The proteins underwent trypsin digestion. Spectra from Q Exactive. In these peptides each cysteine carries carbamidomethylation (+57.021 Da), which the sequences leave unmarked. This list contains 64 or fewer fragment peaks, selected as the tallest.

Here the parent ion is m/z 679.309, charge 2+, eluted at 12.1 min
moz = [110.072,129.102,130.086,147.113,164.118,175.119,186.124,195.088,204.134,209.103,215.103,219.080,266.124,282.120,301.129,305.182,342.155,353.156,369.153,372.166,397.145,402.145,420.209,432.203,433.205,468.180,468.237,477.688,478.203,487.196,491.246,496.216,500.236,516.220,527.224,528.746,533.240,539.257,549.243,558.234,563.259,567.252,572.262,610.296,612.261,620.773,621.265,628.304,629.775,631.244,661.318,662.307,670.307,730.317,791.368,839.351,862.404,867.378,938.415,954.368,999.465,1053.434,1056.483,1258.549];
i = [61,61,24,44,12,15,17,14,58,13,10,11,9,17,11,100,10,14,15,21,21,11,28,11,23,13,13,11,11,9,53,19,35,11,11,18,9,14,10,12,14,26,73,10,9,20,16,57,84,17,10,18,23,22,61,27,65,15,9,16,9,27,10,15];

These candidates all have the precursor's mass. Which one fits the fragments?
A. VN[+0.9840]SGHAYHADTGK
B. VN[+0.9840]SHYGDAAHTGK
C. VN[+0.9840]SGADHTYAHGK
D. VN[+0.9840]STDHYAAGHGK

Result: A, VN[+0.9840]SGHAYHADTGK.

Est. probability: 99%
Fragment annotation: 110.07 is immonium H, 129.10 is y_1-H2O, 130.09 is y_1-NH3, 147.11 is y_1, 186.12 is y_2-H2O, 195.09 is internal GH, 204.13 is y_2, 209.10 is internal HA, 215.10 is b_2, 266.12 is internal GHA, 282.12 is internal SGH, 301.13 is internal YH, 305.18 is y_3, 353.16 is internal SGHA, 372.17 is internal HAY, 397.15 is internal N[+0.9840]SGH, 420.21 is y_4, 478.20 is b_5-H2O, 487.20 is internal YHAD, 491.25 is y_5, 496.22 is b_5, 500.24 is y_9++, 527.22 is b_10++, 528.75 is y_10++, 539.26 is a_6, 549.24 is b_6-H2O, 563.26 is y_11-H2O++, 567.25 is b_6, 572.26 is y_11++, 610.30 is y_6-H2O, 620.77 is y_12-H2O++, 621.27 is y_12-NH3++, 628.30 is y_6, 629.78 is y_12++, 670.31 is parent-H2O++, 730.32 is b_7, 791.37 is y_7, 862.40 is y_8, 867.38 is b_8, 938.42 is b_9, 999.47 is y_9, 1053.43 is b_10, 1056.48 is y_10, 1258.55 is y_12